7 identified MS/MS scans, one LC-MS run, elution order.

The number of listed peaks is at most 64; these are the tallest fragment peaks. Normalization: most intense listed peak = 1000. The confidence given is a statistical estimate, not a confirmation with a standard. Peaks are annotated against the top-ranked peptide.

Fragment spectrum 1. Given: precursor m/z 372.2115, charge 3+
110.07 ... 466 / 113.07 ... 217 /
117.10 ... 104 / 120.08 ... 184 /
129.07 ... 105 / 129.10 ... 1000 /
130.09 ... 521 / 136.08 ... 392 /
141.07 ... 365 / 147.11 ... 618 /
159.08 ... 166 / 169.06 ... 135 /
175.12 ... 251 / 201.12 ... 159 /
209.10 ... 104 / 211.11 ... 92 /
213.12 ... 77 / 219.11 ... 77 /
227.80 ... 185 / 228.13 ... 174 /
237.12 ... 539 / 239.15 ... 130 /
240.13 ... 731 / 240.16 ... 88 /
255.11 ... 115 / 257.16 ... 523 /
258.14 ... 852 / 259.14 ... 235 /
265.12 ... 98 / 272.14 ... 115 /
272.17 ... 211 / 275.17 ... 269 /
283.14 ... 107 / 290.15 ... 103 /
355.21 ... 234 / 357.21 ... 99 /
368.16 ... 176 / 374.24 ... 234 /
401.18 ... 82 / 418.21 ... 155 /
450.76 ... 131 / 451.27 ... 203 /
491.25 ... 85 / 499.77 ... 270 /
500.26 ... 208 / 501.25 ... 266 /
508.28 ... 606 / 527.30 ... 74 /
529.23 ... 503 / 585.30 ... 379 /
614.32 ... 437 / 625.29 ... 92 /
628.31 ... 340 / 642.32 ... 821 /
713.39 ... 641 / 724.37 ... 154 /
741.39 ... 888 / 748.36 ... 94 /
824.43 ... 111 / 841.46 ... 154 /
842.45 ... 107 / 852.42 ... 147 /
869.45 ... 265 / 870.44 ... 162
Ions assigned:
129.10,y1-18
130.09,y1-17
147.11,y1
257.16,y2-18
258.14,y2-17
275.17,y2
374.24,y3
401.18,int(DRE)
450.76,y7^2+
499.77,y8-17^2+
508.28,y8^2+
527.30,int(REQL)
529.23,int(DREQ)
628.31,b5
713.39,a6
724.37,b6-17
741.39,b6
Likeliest peptide: VDREQLVQK 0.99
Molecular formula: C47H83N15O16; Bonds covered: 6 of 8

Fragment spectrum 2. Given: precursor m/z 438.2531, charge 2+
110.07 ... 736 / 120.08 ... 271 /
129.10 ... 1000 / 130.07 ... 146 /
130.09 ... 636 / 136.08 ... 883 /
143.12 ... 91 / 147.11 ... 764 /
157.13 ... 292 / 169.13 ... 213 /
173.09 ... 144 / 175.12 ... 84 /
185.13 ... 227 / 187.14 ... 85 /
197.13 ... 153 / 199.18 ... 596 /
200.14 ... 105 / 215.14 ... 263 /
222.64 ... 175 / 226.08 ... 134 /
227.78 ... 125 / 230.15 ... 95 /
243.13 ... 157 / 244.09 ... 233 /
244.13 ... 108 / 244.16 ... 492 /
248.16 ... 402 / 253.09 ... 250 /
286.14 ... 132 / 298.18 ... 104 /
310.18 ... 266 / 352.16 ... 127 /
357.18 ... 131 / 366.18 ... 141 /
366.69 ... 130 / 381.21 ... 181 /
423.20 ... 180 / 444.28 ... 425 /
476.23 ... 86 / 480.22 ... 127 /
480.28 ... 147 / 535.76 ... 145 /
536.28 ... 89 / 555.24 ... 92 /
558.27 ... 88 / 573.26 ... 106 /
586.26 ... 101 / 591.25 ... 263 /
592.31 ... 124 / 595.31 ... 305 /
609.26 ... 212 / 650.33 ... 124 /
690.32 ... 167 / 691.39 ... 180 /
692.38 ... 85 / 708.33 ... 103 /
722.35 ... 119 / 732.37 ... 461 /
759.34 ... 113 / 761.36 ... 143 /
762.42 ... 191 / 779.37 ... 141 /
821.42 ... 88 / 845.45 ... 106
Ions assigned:
120.08,immonium F
129.10,y1-18
130.09,y1-17
147.11,y1
157.13,a2
185.13,b2
244.16,y2
381.21,b4-17
592.31,y5
691.39,y6
762.42,y7
Likeliest peptide: LAVNSFPK 0.99
Molecular formula: C41H66N10O11; Bonds covered: 5 of 7

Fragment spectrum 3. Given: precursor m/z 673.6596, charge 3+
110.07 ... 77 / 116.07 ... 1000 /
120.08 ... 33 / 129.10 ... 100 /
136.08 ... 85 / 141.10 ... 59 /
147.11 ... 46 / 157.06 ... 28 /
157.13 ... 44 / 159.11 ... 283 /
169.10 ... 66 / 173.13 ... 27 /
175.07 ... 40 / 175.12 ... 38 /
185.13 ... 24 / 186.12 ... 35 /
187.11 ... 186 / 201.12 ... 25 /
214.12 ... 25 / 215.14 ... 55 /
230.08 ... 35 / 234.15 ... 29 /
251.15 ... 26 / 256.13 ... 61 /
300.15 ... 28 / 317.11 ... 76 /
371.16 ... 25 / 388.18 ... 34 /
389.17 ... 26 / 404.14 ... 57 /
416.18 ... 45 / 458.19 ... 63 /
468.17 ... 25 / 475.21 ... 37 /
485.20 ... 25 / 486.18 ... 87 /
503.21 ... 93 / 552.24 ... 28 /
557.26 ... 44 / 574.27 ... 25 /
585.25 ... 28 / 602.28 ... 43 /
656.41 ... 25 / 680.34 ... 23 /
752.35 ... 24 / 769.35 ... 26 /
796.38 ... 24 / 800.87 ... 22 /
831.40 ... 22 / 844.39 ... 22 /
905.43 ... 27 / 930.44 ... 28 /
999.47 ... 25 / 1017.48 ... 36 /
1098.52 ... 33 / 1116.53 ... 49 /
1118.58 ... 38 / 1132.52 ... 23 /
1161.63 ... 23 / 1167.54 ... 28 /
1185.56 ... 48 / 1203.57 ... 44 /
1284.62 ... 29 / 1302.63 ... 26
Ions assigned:
110.07,immonium H
116.07,y1
136.08,immonium Y
157.06,int(SS-18)
159.11,a2
169.10,b2-18
175.07,int(SS)
186.12,int(NV-28)
187.11,b2
214.12,int(NV)
215.14,y2
230.08,int(DN)
251.15,int(LH)
256.13,b3-18
300.15,int(ADL)
317.11,int(SDN)
371.16,b4-18
389.17,b4
404.14,int(SSDN)
416.18,int(SDNV)
475.21,a5
485.20,b5-18
486.18,b5-17
503.21,b5
585.25,b6-17
602.28,b6
800.87,b15-18^2+
Likeliest peptide: VSSDNVADLHDKYSSVSVP 0.90
Molecular formula: C86H135N23O33; Bonds covered: 6 of 18

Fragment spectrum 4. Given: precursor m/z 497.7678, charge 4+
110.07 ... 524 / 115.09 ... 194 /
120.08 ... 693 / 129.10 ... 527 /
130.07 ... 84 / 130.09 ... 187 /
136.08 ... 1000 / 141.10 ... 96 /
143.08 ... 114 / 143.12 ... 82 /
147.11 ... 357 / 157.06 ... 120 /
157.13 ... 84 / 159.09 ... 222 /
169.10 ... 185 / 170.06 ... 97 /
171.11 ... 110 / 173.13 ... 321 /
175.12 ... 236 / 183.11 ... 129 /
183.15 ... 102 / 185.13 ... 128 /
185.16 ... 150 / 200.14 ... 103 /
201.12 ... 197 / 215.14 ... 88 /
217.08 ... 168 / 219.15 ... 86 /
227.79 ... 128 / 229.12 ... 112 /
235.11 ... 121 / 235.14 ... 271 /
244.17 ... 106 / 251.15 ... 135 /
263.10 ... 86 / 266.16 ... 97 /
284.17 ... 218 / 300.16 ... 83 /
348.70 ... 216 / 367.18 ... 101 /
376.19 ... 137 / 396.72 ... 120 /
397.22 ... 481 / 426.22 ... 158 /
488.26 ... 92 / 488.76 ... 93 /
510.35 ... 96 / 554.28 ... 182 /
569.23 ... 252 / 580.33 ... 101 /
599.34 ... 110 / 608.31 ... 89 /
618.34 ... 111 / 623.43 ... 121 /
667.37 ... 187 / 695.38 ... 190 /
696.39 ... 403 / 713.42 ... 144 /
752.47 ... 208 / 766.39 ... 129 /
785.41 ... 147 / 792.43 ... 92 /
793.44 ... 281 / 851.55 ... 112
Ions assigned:
110.07,immonium H
129.10,y1-18
130.09,y1-17
147.11,y1
266.16,y2-18
284.17,y2
510.35,y4
569.23,b5
623.43,y5
752.47,y6
851.55,y7
Likeliest peptide: SDTHQPIAASEVELILHK 0.90
Molecular formula: C87H142N24O29; Bonds covered: 7 of 17

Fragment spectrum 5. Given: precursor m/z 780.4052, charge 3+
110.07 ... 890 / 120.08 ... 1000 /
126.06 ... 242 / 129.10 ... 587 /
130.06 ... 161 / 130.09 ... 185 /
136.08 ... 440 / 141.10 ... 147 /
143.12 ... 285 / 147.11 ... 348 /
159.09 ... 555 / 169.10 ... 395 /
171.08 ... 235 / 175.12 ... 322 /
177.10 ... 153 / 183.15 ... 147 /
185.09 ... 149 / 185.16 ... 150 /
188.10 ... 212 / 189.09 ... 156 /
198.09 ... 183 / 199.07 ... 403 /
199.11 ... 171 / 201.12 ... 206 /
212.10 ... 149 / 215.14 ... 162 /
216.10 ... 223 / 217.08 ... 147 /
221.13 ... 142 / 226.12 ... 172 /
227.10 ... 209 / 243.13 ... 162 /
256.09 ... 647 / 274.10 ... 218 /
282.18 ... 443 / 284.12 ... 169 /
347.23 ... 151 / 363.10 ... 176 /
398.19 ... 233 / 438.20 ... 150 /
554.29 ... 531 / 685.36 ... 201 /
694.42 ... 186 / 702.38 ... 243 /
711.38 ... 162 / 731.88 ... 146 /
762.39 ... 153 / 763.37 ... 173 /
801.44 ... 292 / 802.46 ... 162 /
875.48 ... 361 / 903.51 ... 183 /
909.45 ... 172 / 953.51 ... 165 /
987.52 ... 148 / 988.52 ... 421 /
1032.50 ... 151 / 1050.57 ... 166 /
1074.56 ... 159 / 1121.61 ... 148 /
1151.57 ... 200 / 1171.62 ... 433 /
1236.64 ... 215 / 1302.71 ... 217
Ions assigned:
110.07,immonium H
129.10,y1-18
130.09,y1-17
136.08,immonium Y
147.11,y1
159.09,immonium W
188.10,a2
198.09,b2-18
199.07,b2-17
216.10,b2
398.19,b7-18^2+
702.38,y6
711.38,int(PLYSHL)
801.44,y7
909.45,b8-17
987.52,y8
1074.56,y9
1151.57,b10-17
1171.62,y10
Likeliest peptide: QSPLYSHLLEPSWVQQLADK 0.90
Molecular formula: C107H163N27O32; Bonds covered: 7 of 19

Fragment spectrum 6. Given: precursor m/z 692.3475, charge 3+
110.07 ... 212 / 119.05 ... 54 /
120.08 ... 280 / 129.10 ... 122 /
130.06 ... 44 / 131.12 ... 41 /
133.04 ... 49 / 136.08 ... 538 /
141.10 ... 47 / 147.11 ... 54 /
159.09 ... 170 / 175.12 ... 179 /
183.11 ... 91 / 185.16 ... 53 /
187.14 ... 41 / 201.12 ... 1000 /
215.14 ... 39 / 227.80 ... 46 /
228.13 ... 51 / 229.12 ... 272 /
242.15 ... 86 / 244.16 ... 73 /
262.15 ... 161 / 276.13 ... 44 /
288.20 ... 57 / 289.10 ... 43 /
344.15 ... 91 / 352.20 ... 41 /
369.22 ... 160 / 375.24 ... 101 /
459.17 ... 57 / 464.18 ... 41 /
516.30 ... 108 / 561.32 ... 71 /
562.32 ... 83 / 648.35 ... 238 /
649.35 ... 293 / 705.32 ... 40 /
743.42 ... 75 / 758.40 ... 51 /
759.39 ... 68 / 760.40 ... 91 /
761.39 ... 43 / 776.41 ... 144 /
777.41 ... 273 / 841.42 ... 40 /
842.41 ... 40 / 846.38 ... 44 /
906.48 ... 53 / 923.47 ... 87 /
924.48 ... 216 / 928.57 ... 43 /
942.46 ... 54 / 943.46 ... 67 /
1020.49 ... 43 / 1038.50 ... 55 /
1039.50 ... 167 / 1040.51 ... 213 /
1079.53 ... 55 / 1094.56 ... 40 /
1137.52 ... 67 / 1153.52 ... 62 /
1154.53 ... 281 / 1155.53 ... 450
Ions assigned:
120.08,immonium F
136.08,immonium Y
175.12,y1
242.15,b2
352.20,y3-17
369.22,y3
464.18,int(FSND)
516.30,y4
705.32,b6
743.42,y6
906.48,y7
1094.56,y9
Likeliest peptide: LQFSNDIYSTYNLFPPR 0.99
Molecular formula: C97H139N23O28; Bonds covered: 8 of 16
Further peaks fit a co-eluting peptide: DLDDFQSWLSR (2+, m/z 691.33): b2 229.12, y2 262.15, b3 344.15, y3 375.24, b4 459.17, y5 648.35, y6 776.41, y7 923.47, y8 1038.50, y9 1153.52

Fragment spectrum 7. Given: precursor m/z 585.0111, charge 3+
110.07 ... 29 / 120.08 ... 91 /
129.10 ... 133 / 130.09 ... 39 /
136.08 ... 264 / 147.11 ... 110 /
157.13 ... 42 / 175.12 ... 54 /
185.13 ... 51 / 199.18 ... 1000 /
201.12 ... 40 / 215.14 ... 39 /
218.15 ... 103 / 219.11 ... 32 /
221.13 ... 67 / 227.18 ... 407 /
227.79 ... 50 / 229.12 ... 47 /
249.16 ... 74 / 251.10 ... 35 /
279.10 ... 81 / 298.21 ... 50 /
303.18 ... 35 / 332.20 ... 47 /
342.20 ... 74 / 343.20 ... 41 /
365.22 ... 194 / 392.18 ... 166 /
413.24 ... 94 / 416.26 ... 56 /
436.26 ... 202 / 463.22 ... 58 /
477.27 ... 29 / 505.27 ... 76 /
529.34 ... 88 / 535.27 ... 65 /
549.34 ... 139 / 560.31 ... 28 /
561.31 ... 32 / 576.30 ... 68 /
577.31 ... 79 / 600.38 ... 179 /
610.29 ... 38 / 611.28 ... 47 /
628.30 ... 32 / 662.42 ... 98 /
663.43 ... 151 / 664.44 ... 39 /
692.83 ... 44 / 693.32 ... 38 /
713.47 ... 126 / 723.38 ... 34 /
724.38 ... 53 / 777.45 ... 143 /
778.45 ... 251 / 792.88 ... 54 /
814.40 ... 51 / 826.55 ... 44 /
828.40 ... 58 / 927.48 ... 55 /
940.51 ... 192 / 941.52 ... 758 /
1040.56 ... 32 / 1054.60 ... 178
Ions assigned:
175.12,y1
303.18,y2
416.26,y3
436.26,b4-18
529.34,y4
600.38,y5
713.47,y6
814.40,b8
826.55,y7
927.48,b9
1040.56,b10
Likeliest peptide: LKDPSGSELLLAILQR 0.90
Molecular formula: C78H137N21O24; Bonds covered: 8 of 15
Further peaks fit a co-eluting peptide: ILYDILAFAK (2+, m/z 583.84): y1 147.11, y2 218.15, b2 227.18, y3 365.22, b4 505.27, y5 549.34, y6 662.42, y7 777.45, y8 940.51

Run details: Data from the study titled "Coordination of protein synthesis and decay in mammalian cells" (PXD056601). The sample material stems from Mus musculus. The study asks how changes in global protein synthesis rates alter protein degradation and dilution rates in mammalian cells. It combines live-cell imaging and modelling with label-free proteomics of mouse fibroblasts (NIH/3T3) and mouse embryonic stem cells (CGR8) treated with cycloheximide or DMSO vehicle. Proteolytic enzyme: trypsin. Acquired on Orbitrap Exploris 480 with HCD.